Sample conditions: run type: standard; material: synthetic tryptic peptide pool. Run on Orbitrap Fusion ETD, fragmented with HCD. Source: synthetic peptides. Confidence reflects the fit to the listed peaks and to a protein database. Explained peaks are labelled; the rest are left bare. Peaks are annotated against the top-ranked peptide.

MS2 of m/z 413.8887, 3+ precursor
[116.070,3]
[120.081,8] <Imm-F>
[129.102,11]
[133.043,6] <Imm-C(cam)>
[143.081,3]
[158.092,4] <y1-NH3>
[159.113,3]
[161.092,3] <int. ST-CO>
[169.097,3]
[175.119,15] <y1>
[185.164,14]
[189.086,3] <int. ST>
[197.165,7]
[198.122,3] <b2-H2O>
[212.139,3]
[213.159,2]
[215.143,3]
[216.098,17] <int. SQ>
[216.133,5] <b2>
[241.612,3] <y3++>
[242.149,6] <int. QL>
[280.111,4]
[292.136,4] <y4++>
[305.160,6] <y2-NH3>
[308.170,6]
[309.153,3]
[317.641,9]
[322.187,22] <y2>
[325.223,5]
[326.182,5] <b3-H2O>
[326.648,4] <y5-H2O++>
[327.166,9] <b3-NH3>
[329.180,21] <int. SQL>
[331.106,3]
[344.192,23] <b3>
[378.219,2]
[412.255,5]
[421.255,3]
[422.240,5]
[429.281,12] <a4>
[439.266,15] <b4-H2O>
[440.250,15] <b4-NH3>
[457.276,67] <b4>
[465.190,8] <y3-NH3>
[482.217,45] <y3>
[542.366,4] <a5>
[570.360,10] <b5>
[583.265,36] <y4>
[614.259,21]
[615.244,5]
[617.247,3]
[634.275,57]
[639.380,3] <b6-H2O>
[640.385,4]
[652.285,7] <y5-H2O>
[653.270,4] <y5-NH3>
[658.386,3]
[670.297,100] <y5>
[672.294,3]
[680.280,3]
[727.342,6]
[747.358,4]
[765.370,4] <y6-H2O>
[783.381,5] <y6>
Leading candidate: KSQLLSTC(+57.02)FR
Chance of being right: 99%
Modified residues: carbamidomethylation on C8
Calculated monoisotopic mass: 1238.6441 Da
Precursor mass error: +0.1 ppm
Bonds covered: 8 of 9
Order taken from the database: K1-S2